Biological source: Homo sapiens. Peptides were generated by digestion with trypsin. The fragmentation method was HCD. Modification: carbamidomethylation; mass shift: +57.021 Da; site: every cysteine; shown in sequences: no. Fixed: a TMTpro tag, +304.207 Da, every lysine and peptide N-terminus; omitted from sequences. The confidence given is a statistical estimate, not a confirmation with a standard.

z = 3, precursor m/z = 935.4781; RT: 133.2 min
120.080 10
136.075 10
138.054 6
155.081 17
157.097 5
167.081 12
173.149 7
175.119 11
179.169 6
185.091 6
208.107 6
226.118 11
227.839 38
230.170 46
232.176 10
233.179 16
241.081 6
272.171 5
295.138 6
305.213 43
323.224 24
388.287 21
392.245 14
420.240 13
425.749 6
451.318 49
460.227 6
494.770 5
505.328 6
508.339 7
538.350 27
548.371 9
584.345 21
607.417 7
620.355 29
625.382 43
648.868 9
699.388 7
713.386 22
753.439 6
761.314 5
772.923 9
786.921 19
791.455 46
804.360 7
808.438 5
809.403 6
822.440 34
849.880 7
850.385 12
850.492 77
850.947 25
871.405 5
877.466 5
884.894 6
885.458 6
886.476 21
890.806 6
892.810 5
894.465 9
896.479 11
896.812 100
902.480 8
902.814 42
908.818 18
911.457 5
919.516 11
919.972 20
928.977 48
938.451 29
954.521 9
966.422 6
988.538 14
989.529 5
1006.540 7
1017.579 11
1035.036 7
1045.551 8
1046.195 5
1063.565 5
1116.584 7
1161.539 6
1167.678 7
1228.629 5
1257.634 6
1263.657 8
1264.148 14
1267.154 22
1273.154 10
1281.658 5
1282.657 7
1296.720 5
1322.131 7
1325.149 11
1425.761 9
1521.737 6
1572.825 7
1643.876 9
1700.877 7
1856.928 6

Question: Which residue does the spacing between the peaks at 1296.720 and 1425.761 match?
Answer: The spacing comes out at 129.041. That corresponds to glutamate (E), residue mass 129.043.

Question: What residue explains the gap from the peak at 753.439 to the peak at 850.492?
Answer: They sit 97.053 apart, and that matches proline (P) (residue mass 97.053).

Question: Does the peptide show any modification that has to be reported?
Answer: Yes. Mods: phosphorylation on S12.

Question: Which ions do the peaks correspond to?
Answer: immonium F = 120.08 | PQ internal = 226.12 | whole tag = 305.21 | b1 = 392.25 | y5++ = 425.75 | y1 = 451.32 | b2 = 505.33 | y2 = 538.35 | b5++ = 584.35 | b3 = 620.36 | y3 = 625.38 | b6++ = 648.87 | b7++ = 713.39 | y4 = 753.44 | b8++ = 786.92 | b9++ = 822.44 | y5 = 850.49 | b10++ = 850.95 | b11-H2O++ = 885.46 | b11++ = 894.47 | parent-H3PO4+++ = 902.81 | y6-H3PO4 = 919.52 | b12-H3PO4++ = 928.98 | y7-H3PO4 = 1006.54 | y8-H3PO4 = 1063.57 | y8 = 1161.54 | b5 = 1167.68 | b6 = 1296.72 | b7 = 1425.76 | b8 = 1572.83 | b9 = 1643.88 | b10 = 1700.88

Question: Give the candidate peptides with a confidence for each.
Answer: SIDKDEEFAGSS(ph)PQSSK
ID confidence: fairly high, 95%

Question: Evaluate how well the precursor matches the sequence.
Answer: Error in ppm: +0.9 (calculated m/z 935.4772).

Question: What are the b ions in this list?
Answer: b1, b2, b3, b5, b6, b7, b8, b9, b10 and b11.

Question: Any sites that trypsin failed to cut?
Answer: The sequence shows 1: after K4.